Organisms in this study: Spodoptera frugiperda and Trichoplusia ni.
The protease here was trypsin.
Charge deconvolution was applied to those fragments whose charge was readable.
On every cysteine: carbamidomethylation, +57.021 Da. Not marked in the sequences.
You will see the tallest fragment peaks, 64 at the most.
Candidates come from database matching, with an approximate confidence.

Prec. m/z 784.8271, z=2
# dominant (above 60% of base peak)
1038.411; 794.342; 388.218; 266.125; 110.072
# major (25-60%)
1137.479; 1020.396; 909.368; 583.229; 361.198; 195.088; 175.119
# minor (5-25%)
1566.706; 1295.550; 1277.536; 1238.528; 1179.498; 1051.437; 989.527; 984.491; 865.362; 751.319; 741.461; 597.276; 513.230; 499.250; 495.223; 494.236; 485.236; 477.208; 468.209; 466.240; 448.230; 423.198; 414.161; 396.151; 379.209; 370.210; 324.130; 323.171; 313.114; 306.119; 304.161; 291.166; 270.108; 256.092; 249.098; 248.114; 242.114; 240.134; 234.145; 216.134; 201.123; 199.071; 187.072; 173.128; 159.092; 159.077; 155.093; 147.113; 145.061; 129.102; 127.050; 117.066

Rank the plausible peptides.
{"GSEGTVEDGNEW[Trp->Kynurenin]ER": "good, 90%"}

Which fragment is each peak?
117.066 (a2); 127.050 (b2-H2O); 145.061 (b2); 159.077 (internal GT); 159.092 (Imm-W); 173.128 (internal TV-CO); 175.119 (y1); 187.072 (internal EG); 201.123 (internal TV); 256.092 (b3-H2O); 304.161 (y2); 313.114 (b4-H2O); 414.161 (b5-H2O); 477.208 (y3-NH3); 494.236 (y3); 513.230 (b6-H2O); 794.342 (y6); 909.368 (y7); 1020.396 (y8-H2O); 1038.411 (y8); 1137.479 (y9); 1238.528 (y10); 1277.536 (y11-H2O); 1295.550 (y11)

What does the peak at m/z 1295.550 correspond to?
The peak at m/z 1295.550 is the ion y11, which here means the last 11 residues (GTVEDGNEWER), charge 1+.